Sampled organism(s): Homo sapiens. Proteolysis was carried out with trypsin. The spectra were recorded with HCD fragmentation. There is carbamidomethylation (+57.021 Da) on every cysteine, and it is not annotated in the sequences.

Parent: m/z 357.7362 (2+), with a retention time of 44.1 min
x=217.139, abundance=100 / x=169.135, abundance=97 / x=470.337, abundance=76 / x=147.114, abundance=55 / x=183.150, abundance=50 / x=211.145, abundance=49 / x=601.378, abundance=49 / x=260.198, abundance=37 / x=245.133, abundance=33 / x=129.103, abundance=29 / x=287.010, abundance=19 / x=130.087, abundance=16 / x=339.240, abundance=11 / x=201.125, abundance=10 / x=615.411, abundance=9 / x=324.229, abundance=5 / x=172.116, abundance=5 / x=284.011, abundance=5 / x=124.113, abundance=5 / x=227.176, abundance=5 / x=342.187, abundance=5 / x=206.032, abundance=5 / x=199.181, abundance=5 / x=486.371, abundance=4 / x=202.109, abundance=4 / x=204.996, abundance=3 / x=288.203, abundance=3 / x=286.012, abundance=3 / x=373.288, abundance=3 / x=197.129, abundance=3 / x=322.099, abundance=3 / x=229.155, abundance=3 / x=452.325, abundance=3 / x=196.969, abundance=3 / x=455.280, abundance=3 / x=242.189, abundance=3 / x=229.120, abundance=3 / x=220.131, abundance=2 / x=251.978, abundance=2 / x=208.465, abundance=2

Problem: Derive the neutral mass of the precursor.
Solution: The calculation (m/z − 1.00728) × 2 returns 713.458 Da.

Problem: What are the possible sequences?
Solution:
#1 IMIPLK | 90%

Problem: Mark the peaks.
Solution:
- 129.103: y1-18
- 130.087: y1-17
- 147.114: y1
- 183.150: IP-28 internal
- 211.145: IP internal
- 217.139: a2
- 242.189: y2-18
- 245.133: b2
- 260.198: y2
- 324.229: IPL internal
- 339.240: y3-18
- 342.187: MIP internal
- 452.325: y4-18
- 470.337: y4
- 601.378: y5